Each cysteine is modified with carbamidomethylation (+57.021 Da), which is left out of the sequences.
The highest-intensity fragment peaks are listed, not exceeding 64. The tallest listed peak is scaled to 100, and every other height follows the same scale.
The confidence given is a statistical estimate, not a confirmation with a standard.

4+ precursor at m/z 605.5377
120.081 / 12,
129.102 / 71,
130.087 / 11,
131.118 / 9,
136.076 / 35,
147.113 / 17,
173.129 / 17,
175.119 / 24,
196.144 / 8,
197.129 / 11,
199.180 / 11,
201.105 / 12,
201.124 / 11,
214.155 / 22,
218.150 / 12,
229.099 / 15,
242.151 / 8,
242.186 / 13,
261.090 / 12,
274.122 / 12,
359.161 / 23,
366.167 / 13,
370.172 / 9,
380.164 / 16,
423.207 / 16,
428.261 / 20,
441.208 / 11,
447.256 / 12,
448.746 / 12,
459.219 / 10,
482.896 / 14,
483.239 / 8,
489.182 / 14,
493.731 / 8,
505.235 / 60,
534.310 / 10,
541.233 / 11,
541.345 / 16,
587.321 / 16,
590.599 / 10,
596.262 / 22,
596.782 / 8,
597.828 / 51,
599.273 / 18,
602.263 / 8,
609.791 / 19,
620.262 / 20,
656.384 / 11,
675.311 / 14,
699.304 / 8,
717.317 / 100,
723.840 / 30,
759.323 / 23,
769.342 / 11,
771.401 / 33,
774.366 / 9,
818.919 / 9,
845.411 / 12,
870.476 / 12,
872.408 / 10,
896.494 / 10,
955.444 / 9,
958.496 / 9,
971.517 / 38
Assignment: ICANHYITPMMELKPN(deam)AGSDR
Confidence: 0.99
Modified residues: deamidation on N16; Formula: C102H163N29O33S3; Calculated monoisotopic mass: 2418.1130 Da; Mass error: +3.6 ppm; Explained intensity: 50%; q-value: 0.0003; Protein: Ran-specific GTPase-activating protein (RANBP1, P43487); Residues: 98-118; Precursor neutral mass: 2418.122 Da; Order not fixed by the main ion series: A3-H5, M11-E12, A17-D20
Fragment assignments:
m/z 175.119: y1
m/z 505.235: y5
m/z 620.262: y6
m/z 717.317: y7
m/z 359.161: y7^2+
m/z 845.411: y8
m/z 423.207: y8^2+
m/z 958.496: y9
m/z 609.791: y11^2+
m/z 675.311: y12^2+
m/z 723.840: y13^2+
m/z 482.896: y13^3+
m/z 774.366: y14^2+
m/z 769.342: y20^3+
m/z 274.122: b2
m/z 596.262: b5
m/z 759.323: b6
m/z 380.164: b6^2+
m/z 872.408: b7
m/z 699.304: y7-H2O
m/z 955.444: b8-H2O
m/z 201.105: int(PM-CO)
m/z 229.099: int(PM)
m/z 242.186: int(LK)
m/z 261.090: int(ME)
m/z 489.182: int(PMME)
m/z 602.263: int(PMMEL)
m/z 136.076: imm Y

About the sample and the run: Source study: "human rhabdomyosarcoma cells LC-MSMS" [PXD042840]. The specimen is from Homo sapiens. Sample details: strain: RD cell line; EV-A71 strain H; material: cells; medium: DMEM with 2% FBS; treatment: EV-A71 infection + Pien Tze Huang; dose: 20 µg/mL Pien Tze Huang; MOI 0.01; time: 24 h. Enzyme used for proteolysis: trypsin. The fragmentation method was HCD, and the measurements were made on Q Exactive HF.